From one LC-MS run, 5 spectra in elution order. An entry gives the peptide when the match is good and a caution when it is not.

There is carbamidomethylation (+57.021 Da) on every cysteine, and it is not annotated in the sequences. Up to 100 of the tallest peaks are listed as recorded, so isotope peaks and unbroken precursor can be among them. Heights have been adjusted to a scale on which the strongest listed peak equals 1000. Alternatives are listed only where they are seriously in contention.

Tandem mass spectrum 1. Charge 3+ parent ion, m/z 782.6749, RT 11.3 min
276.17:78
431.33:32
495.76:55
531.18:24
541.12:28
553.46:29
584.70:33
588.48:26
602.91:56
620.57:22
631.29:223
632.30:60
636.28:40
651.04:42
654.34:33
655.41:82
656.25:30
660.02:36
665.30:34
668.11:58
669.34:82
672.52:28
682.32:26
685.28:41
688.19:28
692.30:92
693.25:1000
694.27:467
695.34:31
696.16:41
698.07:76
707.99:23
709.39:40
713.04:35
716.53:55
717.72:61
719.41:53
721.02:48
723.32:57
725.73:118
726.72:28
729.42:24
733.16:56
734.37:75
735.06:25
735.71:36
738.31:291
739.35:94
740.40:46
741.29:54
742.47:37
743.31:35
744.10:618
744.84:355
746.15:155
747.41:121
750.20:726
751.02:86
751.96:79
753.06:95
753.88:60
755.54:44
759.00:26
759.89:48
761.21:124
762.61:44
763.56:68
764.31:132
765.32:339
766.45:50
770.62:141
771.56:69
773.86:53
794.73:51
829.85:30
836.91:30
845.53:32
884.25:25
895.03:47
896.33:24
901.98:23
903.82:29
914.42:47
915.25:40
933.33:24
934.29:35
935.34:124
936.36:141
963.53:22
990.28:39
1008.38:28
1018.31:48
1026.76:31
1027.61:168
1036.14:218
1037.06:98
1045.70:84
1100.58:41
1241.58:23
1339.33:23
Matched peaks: none made
Rank 1: unidentified

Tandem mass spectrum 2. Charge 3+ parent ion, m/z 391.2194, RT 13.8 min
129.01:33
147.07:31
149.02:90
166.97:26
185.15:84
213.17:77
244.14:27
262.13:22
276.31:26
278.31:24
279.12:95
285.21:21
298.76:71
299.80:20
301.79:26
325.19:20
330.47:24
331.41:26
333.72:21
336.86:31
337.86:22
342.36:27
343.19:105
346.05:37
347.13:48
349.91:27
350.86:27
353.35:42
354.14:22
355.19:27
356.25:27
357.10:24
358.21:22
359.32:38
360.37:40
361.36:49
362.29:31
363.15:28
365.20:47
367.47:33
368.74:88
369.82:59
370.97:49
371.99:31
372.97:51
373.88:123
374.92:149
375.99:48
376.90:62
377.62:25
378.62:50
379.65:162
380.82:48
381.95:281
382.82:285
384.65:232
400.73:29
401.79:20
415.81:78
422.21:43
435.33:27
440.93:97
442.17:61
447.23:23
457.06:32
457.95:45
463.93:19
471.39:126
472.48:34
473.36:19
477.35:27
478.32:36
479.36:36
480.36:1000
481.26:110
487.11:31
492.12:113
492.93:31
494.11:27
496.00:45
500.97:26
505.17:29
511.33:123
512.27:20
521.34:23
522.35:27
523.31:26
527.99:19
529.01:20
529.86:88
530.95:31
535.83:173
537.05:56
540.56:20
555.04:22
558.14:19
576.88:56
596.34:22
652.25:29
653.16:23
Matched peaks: 147.07 y1+, 373.88 y7++
Rank 1: QTVPEVRAGSK
Confidence: favoured

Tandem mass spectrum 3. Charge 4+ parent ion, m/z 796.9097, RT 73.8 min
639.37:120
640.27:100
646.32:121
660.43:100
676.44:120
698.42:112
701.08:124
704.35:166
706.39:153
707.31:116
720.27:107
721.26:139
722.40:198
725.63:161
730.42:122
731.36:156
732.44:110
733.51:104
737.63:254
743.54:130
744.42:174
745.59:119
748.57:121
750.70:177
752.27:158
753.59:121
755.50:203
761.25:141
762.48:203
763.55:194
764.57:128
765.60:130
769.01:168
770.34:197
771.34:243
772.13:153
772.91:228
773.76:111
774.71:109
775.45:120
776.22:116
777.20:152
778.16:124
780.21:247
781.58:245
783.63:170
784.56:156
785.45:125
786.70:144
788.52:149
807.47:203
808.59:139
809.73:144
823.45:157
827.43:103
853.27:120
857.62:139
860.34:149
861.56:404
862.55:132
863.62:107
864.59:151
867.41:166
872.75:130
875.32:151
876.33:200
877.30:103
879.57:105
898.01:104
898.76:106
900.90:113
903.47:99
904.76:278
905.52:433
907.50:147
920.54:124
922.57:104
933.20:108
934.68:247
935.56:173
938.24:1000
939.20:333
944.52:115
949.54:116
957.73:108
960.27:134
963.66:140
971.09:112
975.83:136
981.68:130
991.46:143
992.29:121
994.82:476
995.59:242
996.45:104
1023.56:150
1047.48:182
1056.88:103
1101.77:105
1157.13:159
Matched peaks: none made
Rank 1: no peptide assigned

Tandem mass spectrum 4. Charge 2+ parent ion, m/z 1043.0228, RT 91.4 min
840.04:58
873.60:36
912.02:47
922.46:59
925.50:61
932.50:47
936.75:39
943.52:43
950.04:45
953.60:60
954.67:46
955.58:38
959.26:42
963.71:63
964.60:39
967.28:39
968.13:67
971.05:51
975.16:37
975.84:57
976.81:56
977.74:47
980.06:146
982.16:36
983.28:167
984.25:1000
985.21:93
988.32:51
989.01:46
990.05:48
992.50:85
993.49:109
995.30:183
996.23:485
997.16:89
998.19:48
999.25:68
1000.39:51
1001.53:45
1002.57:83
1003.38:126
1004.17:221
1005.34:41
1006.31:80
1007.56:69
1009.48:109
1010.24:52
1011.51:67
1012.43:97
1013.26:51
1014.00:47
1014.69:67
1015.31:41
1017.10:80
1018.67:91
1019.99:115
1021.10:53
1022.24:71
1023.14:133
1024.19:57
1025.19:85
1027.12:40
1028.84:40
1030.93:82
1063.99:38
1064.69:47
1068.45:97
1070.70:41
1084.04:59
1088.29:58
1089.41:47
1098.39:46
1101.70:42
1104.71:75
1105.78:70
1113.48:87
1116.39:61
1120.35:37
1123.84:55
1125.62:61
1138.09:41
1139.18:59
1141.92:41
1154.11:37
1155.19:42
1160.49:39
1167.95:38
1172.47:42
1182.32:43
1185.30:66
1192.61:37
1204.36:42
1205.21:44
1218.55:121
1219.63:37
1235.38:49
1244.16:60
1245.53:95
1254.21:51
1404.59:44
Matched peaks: none made
Rank 1: no reliable match

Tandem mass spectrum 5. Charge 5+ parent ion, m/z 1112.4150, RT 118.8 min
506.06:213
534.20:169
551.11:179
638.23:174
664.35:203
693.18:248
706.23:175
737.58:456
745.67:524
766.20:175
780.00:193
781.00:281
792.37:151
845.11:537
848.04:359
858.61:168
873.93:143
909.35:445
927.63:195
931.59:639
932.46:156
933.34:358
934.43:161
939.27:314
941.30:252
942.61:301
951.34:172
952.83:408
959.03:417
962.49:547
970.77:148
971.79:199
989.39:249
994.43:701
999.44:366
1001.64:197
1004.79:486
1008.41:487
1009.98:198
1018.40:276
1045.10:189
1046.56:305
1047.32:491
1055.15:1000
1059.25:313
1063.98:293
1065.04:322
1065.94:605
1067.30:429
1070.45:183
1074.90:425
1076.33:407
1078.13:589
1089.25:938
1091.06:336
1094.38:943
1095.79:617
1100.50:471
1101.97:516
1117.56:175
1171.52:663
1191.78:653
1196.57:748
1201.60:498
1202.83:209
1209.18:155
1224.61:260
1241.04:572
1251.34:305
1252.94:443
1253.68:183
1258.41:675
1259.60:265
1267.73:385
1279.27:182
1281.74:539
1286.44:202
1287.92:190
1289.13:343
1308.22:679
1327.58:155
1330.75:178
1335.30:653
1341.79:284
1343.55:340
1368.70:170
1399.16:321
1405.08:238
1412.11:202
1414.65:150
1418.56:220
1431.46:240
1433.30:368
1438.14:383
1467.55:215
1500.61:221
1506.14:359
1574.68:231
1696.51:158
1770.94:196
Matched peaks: none made
Rank 1: no peptide assigned

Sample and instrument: Sample organism: Mus musculus. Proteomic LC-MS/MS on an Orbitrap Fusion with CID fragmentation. Recorded for this sample: material: pulmonary artery smooth muscle cells; genotype: BMPR2 mutant, PERK conditional knockout; treatment: hypoxia. Peptides were generated by digestion with trypsin. Source instrument: Orbitrap Fusion ETD. MS2 resolution: low (0.5 m/z tolerance).